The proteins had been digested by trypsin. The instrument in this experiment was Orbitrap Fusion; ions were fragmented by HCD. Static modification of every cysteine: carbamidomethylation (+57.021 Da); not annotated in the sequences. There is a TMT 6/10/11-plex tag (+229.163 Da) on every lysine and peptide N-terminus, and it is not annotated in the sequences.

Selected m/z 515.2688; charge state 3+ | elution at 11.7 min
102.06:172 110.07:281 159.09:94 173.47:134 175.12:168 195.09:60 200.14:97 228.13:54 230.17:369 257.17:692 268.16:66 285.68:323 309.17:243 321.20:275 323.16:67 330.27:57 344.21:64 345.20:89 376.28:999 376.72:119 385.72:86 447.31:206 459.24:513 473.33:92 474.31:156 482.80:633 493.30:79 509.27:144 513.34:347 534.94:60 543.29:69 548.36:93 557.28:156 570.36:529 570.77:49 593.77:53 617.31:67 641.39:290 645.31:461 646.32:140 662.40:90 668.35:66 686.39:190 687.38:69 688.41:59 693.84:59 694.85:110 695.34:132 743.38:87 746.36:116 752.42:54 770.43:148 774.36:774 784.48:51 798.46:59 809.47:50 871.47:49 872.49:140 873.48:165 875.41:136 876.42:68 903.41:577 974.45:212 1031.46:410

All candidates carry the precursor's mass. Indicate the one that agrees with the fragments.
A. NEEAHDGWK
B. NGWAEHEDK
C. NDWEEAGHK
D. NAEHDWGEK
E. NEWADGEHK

Candidate C, NDWEEAGHK. Matched b and y fragment ions: 3 for A, 2 for B, 16 for C, 2 for D and 5 for E.

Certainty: confident, 99%
Fragment ions:
- imm. E, 102.06
- imm. H, 110.07
- imm. W, 159.09
- int(GH), 195.09
- cleaved tag, 230.17
- y2²⁺, 257.17
- y3²⁺, 285.68
- y4²⁺, 321.20
- b1, 344.21
- y1, 376.28
- y5-H2O²⁺, 376.72
- y5²⁺, 385.72
- b2, 459.24
- parent-H2O³⁺, 509.27
- y2, 513.34
- y7²⁺, 543.29
- y3, 570.36
- y4, 641.39
- a4, 746.36
- y5-H2O, 752.42
- y5, 770.43
- b4, 774.36
- a5, 875.41
- b5, 903.41
- b6, 974.45
- b7, 1031.46